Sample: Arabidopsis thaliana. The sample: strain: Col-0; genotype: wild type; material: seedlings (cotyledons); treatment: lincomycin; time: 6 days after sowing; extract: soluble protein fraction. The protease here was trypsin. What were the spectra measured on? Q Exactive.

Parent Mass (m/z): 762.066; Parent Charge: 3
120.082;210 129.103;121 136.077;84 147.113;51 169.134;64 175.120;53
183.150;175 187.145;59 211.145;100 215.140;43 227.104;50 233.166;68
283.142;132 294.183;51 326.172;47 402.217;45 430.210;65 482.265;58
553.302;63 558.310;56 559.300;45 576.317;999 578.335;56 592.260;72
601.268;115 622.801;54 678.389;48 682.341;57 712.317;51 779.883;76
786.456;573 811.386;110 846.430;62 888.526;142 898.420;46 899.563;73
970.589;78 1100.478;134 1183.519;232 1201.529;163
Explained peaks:
120.082	imm(F)
129.103	y(1)-H2O
147.113	y(1)
169.134	a(2)
183.150	int(LP-CO)
187.145	int(TI-CO)
211.145	int(LP)
215.140	int(TI)
227.104	int(PE)
283.142	int(PGQ)
294.183	y(2)
326.172	b(3)
430.210	int(PGQF)
553.302	b(5)
576.317	y(5)
682.341	b(6)
712.317	int(PEVQEE)
786.456	y(7)
811.386	b(7)
898.420	b(8)
970.589	y(9)
1100.478	b(10)
1183.519	b(11)-H2O
1201.529	b(11)
Peptide candidates:
#1 VPEVQEESSDTIALPIPGQFK [almost certain]
Modified residues: none; Intensity explained: 77%; Bond coverage: 12 of 20; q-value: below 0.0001; Neutral mass: 2283.176 Da